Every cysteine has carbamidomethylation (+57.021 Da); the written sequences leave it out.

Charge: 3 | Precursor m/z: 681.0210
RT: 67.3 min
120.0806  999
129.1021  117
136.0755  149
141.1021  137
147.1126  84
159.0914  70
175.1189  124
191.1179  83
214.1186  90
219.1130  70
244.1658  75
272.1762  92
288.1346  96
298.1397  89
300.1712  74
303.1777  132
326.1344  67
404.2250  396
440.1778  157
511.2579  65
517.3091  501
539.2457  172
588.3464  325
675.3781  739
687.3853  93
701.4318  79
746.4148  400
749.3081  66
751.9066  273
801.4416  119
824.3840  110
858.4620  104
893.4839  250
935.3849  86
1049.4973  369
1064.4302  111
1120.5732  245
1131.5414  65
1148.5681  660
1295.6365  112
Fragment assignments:
ion	m/z
y1 +R	175.1189
y3 +AG	303.1777
y4 +T	404.2250
y5 +L	517.3091
y6 +A	588.3464
y7 +S	675.3781
y8 +A	746.4148
y9 +F	893.4839
y14^2	687.3853
y15^2 +E	751.9066
y16^2 +V	801.4416
y17^2 +N	858.4620
b3 +[Gln->pyro-Glu]-QDV	326.1344
b4 +N	440.1778
b5 +V	539.2457
b7 +ER	824.3840
b10 +PAG	1049.4973
b11 +V	1148.5681
b12 +F	1295.6365
b11-NH3	1131.5414
a3	298.1397
a11	1120.5732
FA-CO internal	191.1179
VN internal	214.1186
FA internal	219.1130
immonium F	120.0806
Suggested sequence: [Gln->pyro-Glu]-QDVNVERPAGVFASALTAGR (0.99)
Modifications: cyclisation to pyroglutamate on the N-terminus
Elemental formula: C88H141N27O29
Theoretical neutral mass: 2040.0389 Da
Precursor mass error: +1.1 ppm
Intensity explained: 84%
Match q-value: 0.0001
Protein's organism: Dehalobacter restrictus

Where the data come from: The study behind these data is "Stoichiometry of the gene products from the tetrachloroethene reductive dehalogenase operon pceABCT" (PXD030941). The sample derives from Dehalobacter restrictus. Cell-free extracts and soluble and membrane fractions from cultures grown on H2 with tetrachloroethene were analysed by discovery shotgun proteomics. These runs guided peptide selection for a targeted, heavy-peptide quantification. Enzymatic digestion was performed using trypsin. Data were collected with HCD fragmentation on Orbitrap Exploris 480.